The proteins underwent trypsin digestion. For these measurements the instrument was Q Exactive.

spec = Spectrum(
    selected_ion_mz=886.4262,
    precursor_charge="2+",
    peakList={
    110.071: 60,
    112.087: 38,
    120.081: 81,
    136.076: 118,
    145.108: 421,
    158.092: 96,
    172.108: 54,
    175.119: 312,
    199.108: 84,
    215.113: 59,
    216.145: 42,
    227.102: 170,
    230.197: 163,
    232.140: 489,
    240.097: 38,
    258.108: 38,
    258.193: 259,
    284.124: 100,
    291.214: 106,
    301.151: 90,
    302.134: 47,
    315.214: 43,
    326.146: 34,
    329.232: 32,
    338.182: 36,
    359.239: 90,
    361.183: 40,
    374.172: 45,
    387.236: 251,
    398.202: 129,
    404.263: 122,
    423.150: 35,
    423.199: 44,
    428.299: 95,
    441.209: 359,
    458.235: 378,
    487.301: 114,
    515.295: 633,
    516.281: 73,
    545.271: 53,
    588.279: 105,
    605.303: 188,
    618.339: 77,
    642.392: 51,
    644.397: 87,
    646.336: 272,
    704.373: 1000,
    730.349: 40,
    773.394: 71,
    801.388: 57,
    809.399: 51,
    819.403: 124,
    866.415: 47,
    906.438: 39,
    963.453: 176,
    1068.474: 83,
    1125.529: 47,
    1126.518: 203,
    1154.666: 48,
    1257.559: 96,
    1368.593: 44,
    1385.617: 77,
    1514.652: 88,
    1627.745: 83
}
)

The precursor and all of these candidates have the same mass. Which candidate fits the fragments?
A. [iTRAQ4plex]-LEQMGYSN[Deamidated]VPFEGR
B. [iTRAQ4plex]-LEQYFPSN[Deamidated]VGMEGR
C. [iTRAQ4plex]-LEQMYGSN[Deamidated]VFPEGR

C, that is, [iTRAQ4plex]-LEQMYGSN[Deamidated]VFPEGR. Match counts for b and y ions: 17 for A, 9 for B and 20 for C.

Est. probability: 99%
Peak labels: 112.09: immonium R-NH3, 120.08: immonium F, 136.08: immonium Y, 145.11: tag ion, 158.09: y1-NH3+, 175.12: y1+, 199.11: internal PE-CO, 215.11: y2-NH3+, 227.10: internal PE, 230.20: a1+, 232.14: y2+, 240.10: internal EQ-H2O, 258.11: internal EQ, 258.19: b1+, 284.12: internal PEG, 302.13: internal SN[Deamidated]V, 359.24: a2+, 361.18: y3+, 374.17: internal FPE, 387.24: b2+, 423.15: internal YGSN[Deamidated], 441.21: y4-NH3+, 458.24: y4+, 487.30: a3+, 515.30: b3+, 588.28: y5-NH3+, 605.30: y5+, 618.34: a4+, 646.34: b4+, 704.37: y6+, 801.39: y7-H2O+, 809.40: b5+, 819.40: y7+, 866.42: b6+, 906.44: y8+, 963.45: y9+, 1068.47: b8+, 1126.52: y10+, 1257.56: y11+, 1368.59: y12-NH3+, 1385.62: y12+, 1514.65: y13+